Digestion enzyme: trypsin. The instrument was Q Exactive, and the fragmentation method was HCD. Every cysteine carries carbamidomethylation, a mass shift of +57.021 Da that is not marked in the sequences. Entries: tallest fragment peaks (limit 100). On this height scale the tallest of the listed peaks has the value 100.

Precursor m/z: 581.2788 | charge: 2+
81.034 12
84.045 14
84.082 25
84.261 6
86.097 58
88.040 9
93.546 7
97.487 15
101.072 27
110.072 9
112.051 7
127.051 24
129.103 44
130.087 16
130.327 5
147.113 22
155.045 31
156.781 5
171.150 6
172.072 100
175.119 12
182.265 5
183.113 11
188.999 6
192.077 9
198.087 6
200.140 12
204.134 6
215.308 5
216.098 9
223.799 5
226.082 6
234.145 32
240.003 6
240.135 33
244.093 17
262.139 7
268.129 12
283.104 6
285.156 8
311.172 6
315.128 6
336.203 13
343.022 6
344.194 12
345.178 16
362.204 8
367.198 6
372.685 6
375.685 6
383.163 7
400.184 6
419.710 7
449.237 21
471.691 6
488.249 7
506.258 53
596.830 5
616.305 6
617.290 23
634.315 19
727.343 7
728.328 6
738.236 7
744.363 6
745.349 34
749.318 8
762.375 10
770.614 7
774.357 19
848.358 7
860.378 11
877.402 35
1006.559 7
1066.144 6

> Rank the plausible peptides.
GNLDQQGSQSK
Reliability: 99%

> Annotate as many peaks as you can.
84.045 (imm. Q-NH3) | 84.082 (imm. K-NH3) | 86.097 (imm. L/I) | 88.040 (imm. D) | 101.072 (imm. Q) | 129.103 (y1-H2O) | 130.087 (y1-NH3) | 147.113 (y1) | 155.045 (b2-NH3) | 172.072 (b2) | 198.087 (int SQ-H2O) | 216.098 (int SQ) | 234.145 (y2) | 244.093 (int DQ) | 268.129 (b3-NH3) | 285.156 (b3) | 344.194 (y3-H2O) | 345.178 (y3-NH3) | 362.204 (y3) | 372.685 (y7-H2O 2+) | 400.184 (b4) | 449.237 (y4) | 488.249 (y5-H2O) | 506.258 (y5) | 616.305 (y6-H2O) | 617.290 (y6-NH3) | 634.315 (y6) | 744.363 (y7-H2O) | 745.349 (y7-NH3) | 762.375 (y7) | 860.378 (y8-NH3) | 877.402 (y8)

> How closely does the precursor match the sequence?
Error in ppm: +0.7 (calculated m/z 581.2784).

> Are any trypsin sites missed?
Count: 0.

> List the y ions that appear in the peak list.
y1, y2, y3, y4, y5, y6, y7 and y8.

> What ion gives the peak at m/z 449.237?
The ion at m/z 449.237 is y4, corresponding to the last 4 residues (SQSK), charge 1+.